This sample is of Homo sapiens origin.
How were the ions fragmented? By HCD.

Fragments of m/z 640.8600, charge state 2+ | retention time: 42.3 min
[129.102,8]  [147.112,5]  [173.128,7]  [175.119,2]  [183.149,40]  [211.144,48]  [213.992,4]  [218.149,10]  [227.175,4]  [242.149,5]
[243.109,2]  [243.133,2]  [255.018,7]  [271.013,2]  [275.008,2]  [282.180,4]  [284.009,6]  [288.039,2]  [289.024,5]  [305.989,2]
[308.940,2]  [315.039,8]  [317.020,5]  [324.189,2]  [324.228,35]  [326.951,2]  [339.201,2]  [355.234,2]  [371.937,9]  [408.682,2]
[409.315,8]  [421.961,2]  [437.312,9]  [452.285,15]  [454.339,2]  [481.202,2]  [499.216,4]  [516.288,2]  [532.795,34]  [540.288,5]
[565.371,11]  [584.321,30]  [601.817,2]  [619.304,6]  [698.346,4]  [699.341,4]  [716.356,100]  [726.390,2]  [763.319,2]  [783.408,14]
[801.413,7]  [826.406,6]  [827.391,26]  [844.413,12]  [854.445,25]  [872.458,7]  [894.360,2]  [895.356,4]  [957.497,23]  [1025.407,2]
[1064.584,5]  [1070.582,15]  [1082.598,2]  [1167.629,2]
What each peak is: y(1) 147.112, y(2) 218.149, y(6) 619.304, y(7) 716.356, y(8) 844.413, y(9) 957.497, y(10) 1070.582, y(11) 1167.629, y(11)^2 584.321, b(2) 211.144, b(3) 324.228, b(4) 437.312, b(5) 565.371, y(1)-H2O 129.102, y(7)-H2O 698.346, y(8)-H2O 826.406, y(8)-NH3 827.391, a(2) 183.149, a(4) 409.315, int(LL) 227.175, int(LQ) 242.149, int(LQP) 339.201, int(LLQ) 355.234, int(PLLQ) 452.285, int(PGNTE) 499.216
Ranking:
1) LPLLQPGNTEAK, 0.99
Mods: none | Molecular formula: C57H97N15O18 | Monoisotopic mass: 1279.7136 Da | Error: -6.4 ppm | Matched intensity: 68% | Bond coverage: 8 of 11 | From protein: Protein Smaug homolog 2 (SAMD4B, Q5PRF9) | Location: 87-98 | Taxon: Homo sapiens | Precursor neutral mass: 1279.705 Da | Residues whose order the peaks leave open: G7-E10